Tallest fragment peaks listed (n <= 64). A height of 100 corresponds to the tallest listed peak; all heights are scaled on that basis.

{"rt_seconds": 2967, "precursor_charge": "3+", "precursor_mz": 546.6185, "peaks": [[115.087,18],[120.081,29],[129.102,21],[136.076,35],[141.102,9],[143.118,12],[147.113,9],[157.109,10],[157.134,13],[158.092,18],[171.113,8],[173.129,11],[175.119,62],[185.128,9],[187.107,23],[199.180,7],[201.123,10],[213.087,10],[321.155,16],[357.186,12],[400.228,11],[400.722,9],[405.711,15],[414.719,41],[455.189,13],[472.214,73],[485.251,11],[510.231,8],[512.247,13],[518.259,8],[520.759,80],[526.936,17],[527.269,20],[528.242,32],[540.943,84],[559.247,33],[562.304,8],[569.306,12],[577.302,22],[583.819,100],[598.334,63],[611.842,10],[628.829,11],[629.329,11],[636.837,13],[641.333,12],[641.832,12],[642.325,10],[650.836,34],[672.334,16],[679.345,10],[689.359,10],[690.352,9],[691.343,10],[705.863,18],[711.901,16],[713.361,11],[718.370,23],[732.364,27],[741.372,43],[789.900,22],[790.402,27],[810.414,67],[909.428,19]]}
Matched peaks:
175.119: y1
485.251: y3
598.334: y4
713.361: y5
810.414: y6
405.711: y6^2
583.819: y9^2
641.333: y10^2
741.372: y12^2
357.186: b3
472.214: b4
559.247: b5
672.334: b6
414.719: b7^2
520.759: b9^2
577.302: b10^2
650.836: b11^2
732.364: b12^2
157.109: y1-H2O
158.092: y1-NH3
321.155: y2-NH3
455.189: b4-NH3
512.247: b9-NH3^2
641.832: b11-H2O^2
642.325: b11-NH3^2
540.943: p-NH3^3
173.129: internal SL-CO
201.123: internal SL
213.087: internal PD
120.081: immonium F
136.076: immonium Y
Top candidate: RAEDSLRPDLFYR
Assignment confidence: firm, 99%
Modifications: none
Elemental formula: C72H112N22O22
Calculated monoisotopic mass: 1636.8322 Da
Intensity explained: 68%
Cleavages seen: 11 of 12
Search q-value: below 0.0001
From protein: Two component, sigma54 specific, transcriptional regulator, Fis family (Pden_2964, A1B6A4)
Residues: 277-289
Species: Paracoccus denitrificans

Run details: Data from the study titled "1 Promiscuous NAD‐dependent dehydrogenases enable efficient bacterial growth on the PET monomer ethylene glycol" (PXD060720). The origin of the sample is Paracoccus denitrificans SD1. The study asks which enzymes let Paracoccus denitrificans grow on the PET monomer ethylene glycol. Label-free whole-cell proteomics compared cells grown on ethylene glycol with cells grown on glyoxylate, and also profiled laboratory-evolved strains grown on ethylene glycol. Conditions of this sample: material: cells. The enzyme used for digestion was trypsin. The spectra come from Orbitrap Exploris 480, and fragmentation was by HCD.